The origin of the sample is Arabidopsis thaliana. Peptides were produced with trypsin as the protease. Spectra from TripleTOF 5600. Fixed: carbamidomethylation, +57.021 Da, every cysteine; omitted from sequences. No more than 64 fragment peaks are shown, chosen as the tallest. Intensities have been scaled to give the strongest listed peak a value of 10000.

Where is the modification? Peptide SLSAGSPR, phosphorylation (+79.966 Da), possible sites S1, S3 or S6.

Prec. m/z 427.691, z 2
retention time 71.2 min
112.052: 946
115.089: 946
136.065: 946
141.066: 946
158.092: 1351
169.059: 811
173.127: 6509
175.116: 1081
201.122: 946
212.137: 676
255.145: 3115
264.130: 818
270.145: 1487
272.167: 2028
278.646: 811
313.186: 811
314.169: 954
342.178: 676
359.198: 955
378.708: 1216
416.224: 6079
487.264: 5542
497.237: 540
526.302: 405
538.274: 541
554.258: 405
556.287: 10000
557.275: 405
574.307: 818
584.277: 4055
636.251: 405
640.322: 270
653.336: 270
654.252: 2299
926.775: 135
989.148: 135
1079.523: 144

It is on S3, making the peptide SLS[Phospho]AGSPR. S3 fits b2+ at 201.122 and y6+ at 654.252; the alternative, S1, fails to. A modification at S3 accounts for y4+ at 416.224 and y5+ at 487.264, whereas one at S6 does not.

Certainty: near certain
Fragment annotation: y1+ at 175.116, y2+ at 272.167, y3+ at 359.198, y4+ at 416.224, y5+ at 487.264, y6+ at 654.252, b2+ at 201.122, y1-NH3+ at 158.092, y2-NH3+ at 255.145, y3-NH3+ at 342.178, y6-H3PO4+ at 556.287, y6-H2O+ at 636.251, y6-H3PO4++ at 278.646, b3-H3PO4+ at 270.145, a2+ at 173.127, precursor-H3PO4++ at 378.708